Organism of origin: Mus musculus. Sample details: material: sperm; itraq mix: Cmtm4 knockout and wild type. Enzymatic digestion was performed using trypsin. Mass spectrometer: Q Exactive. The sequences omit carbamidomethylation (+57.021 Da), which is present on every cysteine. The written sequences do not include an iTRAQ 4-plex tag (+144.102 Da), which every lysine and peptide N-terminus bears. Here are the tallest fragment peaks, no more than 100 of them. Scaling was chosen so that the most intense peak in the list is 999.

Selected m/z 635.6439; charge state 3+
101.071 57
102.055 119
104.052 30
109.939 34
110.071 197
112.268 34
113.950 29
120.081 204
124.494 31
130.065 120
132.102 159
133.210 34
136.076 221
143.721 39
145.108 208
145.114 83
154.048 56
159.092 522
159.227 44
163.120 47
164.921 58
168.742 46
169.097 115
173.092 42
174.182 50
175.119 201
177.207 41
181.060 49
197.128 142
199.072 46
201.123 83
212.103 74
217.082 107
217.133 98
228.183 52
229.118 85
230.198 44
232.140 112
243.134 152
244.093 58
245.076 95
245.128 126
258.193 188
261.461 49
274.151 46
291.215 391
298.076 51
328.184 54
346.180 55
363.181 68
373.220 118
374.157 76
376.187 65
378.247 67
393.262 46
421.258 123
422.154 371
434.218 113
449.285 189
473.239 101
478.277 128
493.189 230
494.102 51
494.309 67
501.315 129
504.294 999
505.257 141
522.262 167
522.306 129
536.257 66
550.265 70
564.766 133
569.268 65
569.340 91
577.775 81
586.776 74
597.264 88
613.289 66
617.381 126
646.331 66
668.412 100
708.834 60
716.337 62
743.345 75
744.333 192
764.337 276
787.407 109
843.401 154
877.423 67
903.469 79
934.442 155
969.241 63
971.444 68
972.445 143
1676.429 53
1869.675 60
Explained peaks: y1 +L (132.102), b1 +S (232.140), b2 +M (363.181), b3 +A (434.218), b4 +A (505.257), b7 +SGN(deam) (764.337), b8 +L (877.423), b9 +G (934.442), b10^2+ +H (536.257), b11^2+ +T (586.776), b13^2+ +PF (708.834), y2-H2O (243.134), b11-H2O^2+ (577.775), E immonium (102.055), M immonium (104.052), H immonium (110.071), F immonium (120.081), intact tag (145.108)
Call: SMAASGN(deam)LGHTPFLDEL, 0.98
Elemental formula: C80[13C]3H129N20[15N]O28S
Theoretical neutral mass: 1903.9108 Da
Error: -0.5 ppm
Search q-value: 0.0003
Protein's organism: Mus musculus
Residues whose order the peaks leave open: S5-N7, P12-F13, L14-E16